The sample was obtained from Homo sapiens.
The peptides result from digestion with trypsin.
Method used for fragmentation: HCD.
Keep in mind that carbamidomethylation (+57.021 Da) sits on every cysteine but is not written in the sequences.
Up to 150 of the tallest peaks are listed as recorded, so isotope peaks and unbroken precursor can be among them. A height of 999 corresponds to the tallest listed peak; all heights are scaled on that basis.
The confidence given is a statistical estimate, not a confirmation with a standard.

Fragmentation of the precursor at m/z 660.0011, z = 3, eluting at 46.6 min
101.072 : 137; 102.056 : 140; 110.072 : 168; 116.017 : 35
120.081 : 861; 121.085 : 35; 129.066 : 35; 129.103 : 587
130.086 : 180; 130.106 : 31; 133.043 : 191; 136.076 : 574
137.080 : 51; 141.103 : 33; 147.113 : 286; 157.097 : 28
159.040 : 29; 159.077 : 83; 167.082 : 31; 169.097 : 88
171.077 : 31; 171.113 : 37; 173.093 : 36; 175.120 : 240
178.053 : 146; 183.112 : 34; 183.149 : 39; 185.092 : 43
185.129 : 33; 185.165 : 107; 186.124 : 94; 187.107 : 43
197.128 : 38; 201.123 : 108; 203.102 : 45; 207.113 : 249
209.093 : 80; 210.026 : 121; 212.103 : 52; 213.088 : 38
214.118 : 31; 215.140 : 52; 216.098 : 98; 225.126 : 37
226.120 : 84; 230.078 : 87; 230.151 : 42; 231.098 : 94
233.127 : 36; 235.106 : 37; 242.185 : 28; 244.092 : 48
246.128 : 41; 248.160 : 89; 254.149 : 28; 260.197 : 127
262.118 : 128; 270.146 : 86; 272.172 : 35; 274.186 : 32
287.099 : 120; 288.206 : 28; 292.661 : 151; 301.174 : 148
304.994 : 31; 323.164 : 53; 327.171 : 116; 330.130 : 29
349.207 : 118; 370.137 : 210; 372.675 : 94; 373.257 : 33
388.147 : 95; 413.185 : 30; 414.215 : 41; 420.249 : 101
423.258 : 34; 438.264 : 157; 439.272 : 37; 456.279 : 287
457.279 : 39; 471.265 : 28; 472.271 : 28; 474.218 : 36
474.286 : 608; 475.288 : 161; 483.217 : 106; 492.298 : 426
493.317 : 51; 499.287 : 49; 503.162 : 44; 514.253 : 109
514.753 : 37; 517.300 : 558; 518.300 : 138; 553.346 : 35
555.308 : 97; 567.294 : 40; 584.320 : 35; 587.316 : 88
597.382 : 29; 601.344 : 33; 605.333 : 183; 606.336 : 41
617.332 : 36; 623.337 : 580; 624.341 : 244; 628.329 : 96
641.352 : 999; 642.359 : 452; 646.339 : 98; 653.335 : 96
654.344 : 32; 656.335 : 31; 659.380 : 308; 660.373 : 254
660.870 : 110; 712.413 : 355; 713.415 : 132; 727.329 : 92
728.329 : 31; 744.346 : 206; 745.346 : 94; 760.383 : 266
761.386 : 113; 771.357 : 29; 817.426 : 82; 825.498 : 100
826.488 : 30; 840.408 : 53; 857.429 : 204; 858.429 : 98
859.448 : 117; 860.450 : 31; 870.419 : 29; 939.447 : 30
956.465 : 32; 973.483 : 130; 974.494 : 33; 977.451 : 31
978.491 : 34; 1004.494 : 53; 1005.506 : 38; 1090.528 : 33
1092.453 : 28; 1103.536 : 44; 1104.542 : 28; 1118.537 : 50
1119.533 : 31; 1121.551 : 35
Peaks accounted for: 147.11 -> y1 +K, 248.16 -> y2 +T, 349.21 -> y3 +T, 420.25 -> y4 +A, 517.30 -> y5 +P, 646.34 -> y6 +E, 760.38 -> y7 +N, 859.45 -> y8 +V, 973.48 -> y9 +N, 617.33 -> y11²⁺ +IF, 242.19 -> b2 +KI, 584.32 -> b5 +NNN, 292.66 -> b5²⁺, 744.35 -> b6 +C, 372.68 -> b6²⁺, 857.43 -> b7 +I, 1004.49 -> b8 +F, 1118.54 -> b9 +N, 129.10 -> y1-H2O, 130.09 -> y1-NH3, 230.15 -> y2-H2O, 499.29 -> y5-H2O, 628.33 -> y6-H2O, 956.47 -> y9-NH3, 1103.54 -> y10-NH3, 567.29 -> b5-NH3, 727.33 -> b6-NH3, 840.41 -> b7-NH3, 270.15 -> PAT internal, 102.06 -> immonium E, 120.08 -> immonium F, 133.04 -> immonium C(cam), 121.09 -> immonium F 13C, 130.11 -> y1-H2O 13C, 518.30 -> y5 13C, 728.33 -> b6-NH3 13C, 745.35 -> b6 13C, 761.39 -> y7 13C, 858.43 -> b7 13C, 860.45 -> y8 13C, 974.49 -> y9 13C, 1005.51 -> b8 13C, 1104.54 -> y10-NH3 13C, 1119.53 -> b9 13C
Possible peptides:
1) KINNNCIFNVNEPATTK picked at isotope +1	good, 90%
Mods: only the fixed ones | Chemical formula: C84H137N25O28S | Theoretical neutral mass: 1975.9786 Da | Explained intensity: 33% | Bond coverage: 13 of 16 | Organism: Homo sapiens | Precursor neutral mass: 1976.981 Da (M+1 peak) | Residues whose order the peaks leave open: K1-I2